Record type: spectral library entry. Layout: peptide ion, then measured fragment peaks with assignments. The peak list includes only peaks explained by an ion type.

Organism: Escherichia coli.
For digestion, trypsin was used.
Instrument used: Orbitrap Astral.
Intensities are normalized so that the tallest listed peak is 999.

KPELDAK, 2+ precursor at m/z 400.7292
129.102 440 y1-H2O
130.086 98 y1-NH3
147.112 185 y1
199.107 13 internal PE-CO
200.139 105 y2-H2O
201.123 29 y2-NH3
208.144 14 b2-H2O
209.128 17 b2-NH3
218.150 737 y2
226.155 72 b2
227.102 86 internal PE
333.176 58 y3
336.681 171 y6^2+
340.186 31 internal PEL
355.197 29 b3
358.161 20 internal ELD
391.723 44 prec-H2O^2+
392.215 297 prec-NH3^2+
446.260 108 y4
455.213 253 internal PELD
468.281 14 b4
526.249 72 internal PELDA
555.312 28 a5
565.297 70 b5-H2O
566.281 170 b5-NH3
575.302 99 y5
583.307 493 b5
626.350 17 a6
636.336 15 b6-H2O
637.316 18 b6-NH3
654.345 141 b6
672.355 999 y6
Match probability: 99%

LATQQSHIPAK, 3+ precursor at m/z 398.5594
110.071 42 Imm-H
129.102 200 y1-H2O
130.086 140 y1-NH3
145.097 52 internal AT-CO
147.113 274 y1
155.081 44 internal AT-H2O
157.133 604 a2
169.097 52 internal PA
173.092 87 internal AT
185.128 308 b2
212.102 42 internal TQ-H2O
218.150 135 y2
230.113 249 internal TQ
297.191 47 y3-H2O
315.202 999 y3
338.182 54 internal SHI
353.156 59 internal QSH
381.716 44 y7-H2O^2+
382.208 40 y7-NH3^2+
392.554 96 prec-H2O^3+
428.286 155 y4
445.745 84 y8-H2O^2+
446.239 298 y8-NH3^2+
454.750 65 y8^2+
466.240 127 internal QSHI
496.268 101 y9-H2O^2+
496.762 55 y9-NH3^2+
505.274 564 y9^2+
531.786 235 y10-H2O^2+
540.792 310 y10^2+
565.344 114 y5
652.377 184 y6
748.372 81 b7-H2O
763.406 72 y7-NH3
766.383 166 b7
780.435 238 y7
891.462 46 y8-NH3
908.491 46 y8
Match probability: 99%

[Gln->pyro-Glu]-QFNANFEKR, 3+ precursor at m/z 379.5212
120.081 999 Imm-F
231.112 447 a2
303.213 412 y2
373.151 309 b3
382.705 334 y6^2+
432.255 326 y3
444.187 309 b4
579.324 250 y4
693.369 374 y5
Match probability: 99%